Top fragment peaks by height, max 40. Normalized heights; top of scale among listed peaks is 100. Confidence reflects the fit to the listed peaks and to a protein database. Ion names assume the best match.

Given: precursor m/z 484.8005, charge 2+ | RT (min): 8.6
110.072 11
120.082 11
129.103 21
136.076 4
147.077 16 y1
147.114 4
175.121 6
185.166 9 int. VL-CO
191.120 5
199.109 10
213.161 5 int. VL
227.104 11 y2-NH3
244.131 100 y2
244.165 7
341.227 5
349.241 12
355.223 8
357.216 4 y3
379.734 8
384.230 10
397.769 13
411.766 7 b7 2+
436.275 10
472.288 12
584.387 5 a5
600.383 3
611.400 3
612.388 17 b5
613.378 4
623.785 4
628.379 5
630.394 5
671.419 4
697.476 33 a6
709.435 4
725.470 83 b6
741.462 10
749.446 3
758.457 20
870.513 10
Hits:
1) RVKEVLPQ: fairly high
Mods: none
Formula: C43H77N13O12
Calculated monoisotopic mass: 967.5815 Da
Cleavages seen: 3 of 7
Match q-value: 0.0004
Source protein: Phosphoribosylaminoimidazole-succinocarboxamide synthase (purC, A0A8S0W7N9)
Measured neutral mass: 967.586 Da
Order not shown by the fragments: R1-V5

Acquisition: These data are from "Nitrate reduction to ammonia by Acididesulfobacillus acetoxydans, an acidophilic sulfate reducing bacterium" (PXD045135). The sample analysed here came from Acididesulfobacillus acetoxydans. Sample conditions: strain: DSM 29876; material: cells; medium: anoxic basal medium with glycerol and yeast extract; time: mid-exponential phase; treatment: nitrate as electron acceptor (20 mM nitrate). Digest: trypsin. Measured on Orbitrap Exploris 480 (HCD).